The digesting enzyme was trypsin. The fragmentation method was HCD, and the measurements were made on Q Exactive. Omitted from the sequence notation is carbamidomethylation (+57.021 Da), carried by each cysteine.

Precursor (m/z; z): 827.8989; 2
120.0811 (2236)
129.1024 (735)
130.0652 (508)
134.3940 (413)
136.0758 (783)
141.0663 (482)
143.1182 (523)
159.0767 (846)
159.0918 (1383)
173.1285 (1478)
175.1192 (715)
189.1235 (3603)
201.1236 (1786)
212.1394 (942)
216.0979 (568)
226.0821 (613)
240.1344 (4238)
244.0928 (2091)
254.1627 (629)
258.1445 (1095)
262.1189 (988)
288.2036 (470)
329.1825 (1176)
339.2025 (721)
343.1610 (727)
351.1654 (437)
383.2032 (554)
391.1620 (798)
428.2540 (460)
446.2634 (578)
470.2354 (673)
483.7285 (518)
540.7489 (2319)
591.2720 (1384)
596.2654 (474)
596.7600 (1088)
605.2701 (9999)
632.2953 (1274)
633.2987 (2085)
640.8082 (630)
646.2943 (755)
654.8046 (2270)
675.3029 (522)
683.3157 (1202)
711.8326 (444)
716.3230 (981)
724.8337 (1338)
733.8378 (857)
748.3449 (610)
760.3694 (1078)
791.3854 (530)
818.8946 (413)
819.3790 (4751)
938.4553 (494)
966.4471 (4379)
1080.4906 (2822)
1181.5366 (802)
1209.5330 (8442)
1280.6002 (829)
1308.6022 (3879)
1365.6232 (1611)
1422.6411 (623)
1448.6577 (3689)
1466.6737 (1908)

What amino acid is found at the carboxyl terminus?
Alanine, A.

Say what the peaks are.
189.1235 = y2; 446.2634 = y5; 254.1627 = b2; 383.2032 = b3; 470.2354 = b4; 633.2987 = b5; 819.3790 = b6; 966.4471 = b7; 483.7285 = b7++; 1080.4906 = b8; 540.7489 = b8++; 1209.5330 = b9; 605.2701 = b9++; 1308.6022 = b10; 654.8046 = b10++; 1365.6232 = b11; 683.3157 = b11++; 1466.6737 = b12; 733.8378 = b12++; 329.1825 = y4-H2O; 428.2540 = y5-H2O; 596.2654 = b9-H2O++; 596.7600 = b9-NH3++; 646.2943 = b10-NH3++; 1448.6577 = b12-H2O; 724.8337 = b12-H2O++; 791.3854 = a6; 938.4553 = a7; 1181.5366 = a9; 1280.6002 = a10; 818.8946 = parent-H2O++; 141.0663 = internal GT-H2O; 159.0767 = internal GT; 173.1285 = internal TV-CO; 201.1236 = internal TV; 216.0979 = internal NE-CO; 226.0821 = internal NE-H2O; 240.1344 = internal VGT-H2O; 244.0928 = internal NE; 258.1445 = internal VGT; 262.1189 = internal FN; 343.1610 = internal NEV; 391.1620 = internal FNE; 120.0811 = immonium F; 136.0758 = immonium Y; 159.0918 = immonium W

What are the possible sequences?
1. RPESYWFNEVGTVA	very strong, 99%

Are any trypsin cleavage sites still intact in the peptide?
No, none.